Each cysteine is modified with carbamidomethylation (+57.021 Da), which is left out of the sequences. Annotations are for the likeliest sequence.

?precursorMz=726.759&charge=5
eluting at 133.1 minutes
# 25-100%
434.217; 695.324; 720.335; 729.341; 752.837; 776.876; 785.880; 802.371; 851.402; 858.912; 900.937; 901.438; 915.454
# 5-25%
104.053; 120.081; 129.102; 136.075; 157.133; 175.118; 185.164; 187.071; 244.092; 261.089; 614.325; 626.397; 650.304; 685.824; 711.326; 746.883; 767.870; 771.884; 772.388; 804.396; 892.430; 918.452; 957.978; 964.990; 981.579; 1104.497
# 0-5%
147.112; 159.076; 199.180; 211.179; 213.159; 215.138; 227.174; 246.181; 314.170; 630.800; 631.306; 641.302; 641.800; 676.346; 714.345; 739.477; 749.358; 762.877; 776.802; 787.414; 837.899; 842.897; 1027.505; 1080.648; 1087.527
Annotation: 175.118: y1, 434.217: y3, 749.358: y6, 1104.497: y9, 630.800: y10^2, 695.324: y11^2, 752.837: y12^2, 802.371: y13^2, 858.912: y14^2, 915.454: y15^2, 964.990: y16^2, 314.170: b3, 1087.527: b10, 685.824: b13^2, 729.341: b14^2, 785.880: b15^2, 851.402: b16^2, 900.937: b17^2, 676.346: b19^3, 641.302: b12-H2O^2, 720.335: b14-H2O^2, 776.876: b15-H2O^2, 842.897: b16-NH3^2, 892.430: b17-NH3^2, 215.138: a2, 159.076: AS internal, 185.164: VL-CO internal, 187.071: DA internal, 199.180: LL-CO internal, 213.159: VL internal, 227.174: LL internal, 104.053: imm. M, 631.306: y10^2 isotope, 641.800: b12-H2O^2 isotope, 901.438: b17^2 isotope
Possible identities:
1) ELAHGITHNNPDASLMVLLVDERPEEVTDMQR | confident, 99%
Formula: C153H249N45O53S2
Theoretical neutral mass: 3628.7614 Da
Bond coverage: 16 of 31
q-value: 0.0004
Observed mass: 3628.759 Da
Stretches of unproven order: E1-A3, H4-N10, P11-A13, P24-E26, V27-D29, M30-Q31

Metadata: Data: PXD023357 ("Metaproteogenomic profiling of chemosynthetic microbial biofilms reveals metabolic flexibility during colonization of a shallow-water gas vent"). Sample details: organism: microbial mat metagenome (Epsilon- and Gammaproteobacteria); material: filamentous microbial biofilm; setting: shallow-water marine gas vent, about 3 m depth; extract: total protein, Laemmli buffer and urea, in-gel trypsin digest; method: label-free nanoLC-MS/MS, C18, Q Exactive HF, data-dependent acquisition. The digestion used trypsin.